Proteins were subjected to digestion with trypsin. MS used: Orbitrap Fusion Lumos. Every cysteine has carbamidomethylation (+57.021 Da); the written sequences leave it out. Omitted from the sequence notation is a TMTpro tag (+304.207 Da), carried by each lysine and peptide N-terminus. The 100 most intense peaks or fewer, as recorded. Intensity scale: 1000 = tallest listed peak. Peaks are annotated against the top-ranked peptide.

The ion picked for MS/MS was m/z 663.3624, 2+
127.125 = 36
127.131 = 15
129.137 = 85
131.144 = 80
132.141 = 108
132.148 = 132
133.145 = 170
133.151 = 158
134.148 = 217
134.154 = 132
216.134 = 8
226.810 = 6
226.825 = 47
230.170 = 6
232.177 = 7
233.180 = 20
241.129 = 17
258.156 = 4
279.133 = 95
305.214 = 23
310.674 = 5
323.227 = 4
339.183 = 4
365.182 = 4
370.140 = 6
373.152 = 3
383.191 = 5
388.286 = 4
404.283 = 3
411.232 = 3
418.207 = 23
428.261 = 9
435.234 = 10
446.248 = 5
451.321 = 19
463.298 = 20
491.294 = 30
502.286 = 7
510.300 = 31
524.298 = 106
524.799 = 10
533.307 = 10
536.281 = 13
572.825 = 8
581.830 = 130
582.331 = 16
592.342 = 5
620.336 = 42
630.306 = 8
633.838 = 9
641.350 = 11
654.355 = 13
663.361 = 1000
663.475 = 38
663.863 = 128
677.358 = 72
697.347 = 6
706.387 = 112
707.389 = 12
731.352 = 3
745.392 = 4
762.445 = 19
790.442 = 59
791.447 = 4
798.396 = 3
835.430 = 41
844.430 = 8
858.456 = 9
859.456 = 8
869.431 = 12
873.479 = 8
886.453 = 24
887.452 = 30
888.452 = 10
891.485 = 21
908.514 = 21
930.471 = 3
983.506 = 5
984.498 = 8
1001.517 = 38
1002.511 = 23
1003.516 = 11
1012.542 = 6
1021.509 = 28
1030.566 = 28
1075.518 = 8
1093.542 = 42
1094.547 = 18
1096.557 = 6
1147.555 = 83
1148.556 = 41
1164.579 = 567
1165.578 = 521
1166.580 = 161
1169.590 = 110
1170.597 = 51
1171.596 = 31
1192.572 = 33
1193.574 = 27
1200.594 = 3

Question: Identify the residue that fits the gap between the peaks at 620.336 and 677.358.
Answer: Here the gap is 57.022, a match for glycine (G) with its residue mass of 57.021.

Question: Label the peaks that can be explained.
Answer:
* 279.133 = y2 +PY
* 435.234 = y3 +R
* 536.281 = y4 +T
* 706.387 = y6 +GI
* 835.430 = y7 +E
* 491.294 = b1 +W
* 620.336 = b2 +E
* 677.358 = b3 +G
* 790.442 = b4 +I
* 891.485 = b5 +T
* 524.298 = b6²⁺ +R
* 572.825 = b7²⁺ +P
* 418.207 = y3-NH3
* 873.479 = b5-H2O
* 1030.566 = b6-NH3
* 463.298 = a1
* 592.342 = a2
* 762.445 = a4
* 654.355 = parent-H2O²⁺
* 663.361 = parent²⁺
* 428.261 = GITR internal
* 305.214 = whole tag
* 127.125 = reporter
* 127.131 = reporter
* 129.137 = reporter
* 131.144 = reporter
* 132.141 = reporter
* 132.148 = reporter
* 133.145 = reporter
* 133.151 = reporter
* 134.148 = reporter
* 134.154 = reporter
* 524.799 = b6²⁺ 13C
* 663.863 = parent²⁺ 13C
* 707.389 = y6 13C
* 791.447 = b4 13C

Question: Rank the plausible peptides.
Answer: WEGITRPY (confident)

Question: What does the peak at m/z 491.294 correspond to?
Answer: It is b1 at m/z 491.294: the first residue (W), charge 1+.